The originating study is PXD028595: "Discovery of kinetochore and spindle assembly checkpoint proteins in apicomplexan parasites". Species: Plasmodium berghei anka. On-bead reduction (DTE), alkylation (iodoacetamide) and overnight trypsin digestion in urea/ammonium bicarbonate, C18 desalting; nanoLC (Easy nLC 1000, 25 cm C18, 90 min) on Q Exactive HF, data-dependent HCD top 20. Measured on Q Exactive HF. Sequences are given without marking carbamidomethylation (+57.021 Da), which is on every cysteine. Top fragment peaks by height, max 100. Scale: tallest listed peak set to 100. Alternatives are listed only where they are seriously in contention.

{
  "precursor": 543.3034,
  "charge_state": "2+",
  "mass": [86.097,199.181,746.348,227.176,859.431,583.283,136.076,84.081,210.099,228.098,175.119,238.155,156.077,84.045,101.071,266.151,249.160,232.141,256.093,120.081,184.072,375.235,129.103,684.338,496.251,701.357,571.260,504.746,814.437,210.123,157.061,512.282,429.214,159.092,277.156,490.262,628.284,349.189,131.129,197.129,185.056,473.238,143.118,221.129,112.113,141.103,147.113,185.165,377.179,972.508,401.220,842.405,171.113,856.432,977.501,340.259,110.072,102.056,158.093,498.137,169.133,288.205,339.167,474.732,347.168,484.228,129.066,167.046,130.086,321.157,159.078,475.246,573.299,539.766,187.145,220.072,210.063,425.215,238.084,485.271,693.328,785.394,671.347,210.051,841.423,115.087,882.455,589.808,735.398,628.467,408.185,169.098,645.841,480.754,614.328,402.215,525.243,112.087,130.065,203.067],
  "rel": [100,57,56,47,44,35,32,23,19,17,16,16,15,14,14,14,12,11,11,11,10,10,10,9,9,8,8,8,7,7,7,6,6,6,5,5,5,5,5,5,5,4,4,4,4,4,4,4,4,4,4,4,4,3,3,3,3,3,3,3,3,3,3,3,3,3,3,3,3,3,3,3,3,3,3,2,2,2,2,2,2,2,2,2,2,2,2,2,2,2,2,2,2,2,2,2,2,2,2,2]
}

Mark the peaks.
84.081 is imm(K-NH3) | 86.097 is imm(L/I) | 129.103 is y1-H2O | 130.086 is y1-NH3 | 136.076 is imm(Y) | 147.113 is y1 | 199.181 is a2 | 227.176 is b2 | 375.235 is y3 | 583.283 is b4 | 842.405 is y6-NH3 | 859.431 is y6 | 972.508 is y7

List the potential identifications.
IIY[Phospho]IKN[Deamidated]LK, probability 0.85 or IIIY[Phospho]KN[Deamidated]LK, probability 0.10
The order of two neighbouring residues is in doubt.

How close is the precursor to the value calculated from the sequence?
The computed m/z is 543.3040; the error is therefore -1.0 ppm.

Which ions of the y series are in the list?
y1, y3, y6 and y7.